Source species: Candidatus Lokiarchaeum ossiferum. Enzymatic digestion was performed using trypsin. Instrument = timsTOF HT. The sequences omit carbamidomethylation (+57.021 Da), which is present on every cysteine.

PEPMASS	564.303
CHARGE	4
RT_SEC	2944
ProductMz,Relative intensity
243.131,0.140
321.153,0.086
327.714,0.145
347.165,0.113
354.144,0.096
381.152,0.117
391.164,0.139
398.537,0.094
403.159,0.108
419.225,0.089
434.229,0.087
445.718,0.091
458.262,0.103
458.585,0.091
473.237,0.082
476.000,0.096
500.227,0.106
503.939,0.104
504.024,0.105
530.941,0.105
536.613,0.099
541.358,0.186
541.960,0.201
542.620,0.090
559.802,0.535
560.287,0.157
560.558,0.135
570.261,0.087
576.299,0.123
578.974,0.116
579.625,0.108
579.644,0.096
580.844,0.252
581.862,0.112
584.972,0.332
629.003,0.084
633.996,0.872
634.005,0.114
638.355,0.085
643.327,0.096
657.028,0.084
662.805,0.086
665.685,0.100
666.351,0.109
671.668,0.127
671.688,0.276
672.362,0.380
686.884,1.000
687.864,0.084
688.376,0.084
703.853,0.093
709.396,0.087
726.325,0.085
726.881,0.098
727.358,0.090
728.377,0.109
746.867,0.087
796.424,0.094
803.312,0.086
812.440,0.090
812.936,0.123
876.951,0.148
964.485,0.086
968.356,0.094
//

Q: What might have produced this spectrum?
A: QLIFENHPDTEYLIPIRR - 99%

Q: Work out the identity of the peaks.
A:
381.15 internal ENH
391.16 internal FEN
458.26 y11^3+
503.94 y12^3+
541.36 y4
541.96 y13^3+
559.80 p-H2O^4+
580.84 y9^2+
584.97 y14^3+
634.00 y15^3+
638.36 y10^2+
662.81 b11^2+
671.69 y16^3+
686.88 y11^2+
709.40 y17^3+
812.44 y13^2+
812.94 y13^2+ isotope
876.95 y14^2+

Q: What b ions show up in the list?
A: b11.